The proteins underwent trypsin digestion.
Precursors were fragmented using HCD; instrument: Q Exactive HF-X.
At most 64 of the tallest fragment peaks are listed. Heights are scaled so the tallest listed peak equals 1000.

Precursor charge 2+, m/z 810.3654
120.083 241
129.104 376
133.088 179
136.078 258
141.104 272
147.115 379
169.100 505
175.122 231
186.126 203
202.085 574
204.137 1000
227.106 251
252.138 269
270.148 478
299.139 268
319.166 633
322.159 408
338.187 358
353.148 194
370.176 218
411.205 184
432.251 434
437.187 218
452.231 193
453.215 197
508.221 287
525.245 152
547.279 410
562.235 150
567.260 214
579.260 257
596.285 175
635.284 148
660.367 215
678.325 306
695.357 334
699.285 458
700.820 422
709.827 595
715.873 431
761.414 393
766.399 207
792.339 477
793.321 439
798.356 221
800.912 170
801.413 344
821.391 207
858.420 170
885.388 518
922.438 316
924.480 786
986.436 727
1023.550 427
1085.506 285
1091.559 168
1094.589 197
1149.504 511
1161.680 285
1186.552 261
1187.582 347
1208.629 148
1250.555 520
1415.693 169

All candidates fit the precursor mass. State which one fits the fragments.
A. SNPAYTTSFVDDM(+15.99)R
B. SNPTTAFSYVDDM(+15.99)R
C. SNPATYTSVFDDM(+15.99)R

The answer is C, SNPATYTSVFDDM(+15.99)R. Matched b and y ions per candidate: 11 for A, 6 for B and 13 for C.

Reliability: 99%
Fragment ions: 175.12 y1; 322.16 y2; 437.19 y3; 699.29 y5; 798.36 y6; 885.39 y7; 986.44 y8; 1149.50 y9; 1250.56 y10; 709.83 y12^2+; 202.09 b2; 299.14 b3; 370.18 b4; 635.28 y5-CH4SO; 821.39 y7-CH4SO; 922.44 y8-CH4SO; 1085.51 y9-CH4SO; 1186.55 y10-CH4SO; 700.82 y12-H2O^2+; 353.15 b4-NH3; 453.22 b5-H2O; 252.14 internal-PAT-H2O; 270.15 internal-PAT; 120.08 immonium F; 136.08 immonium Y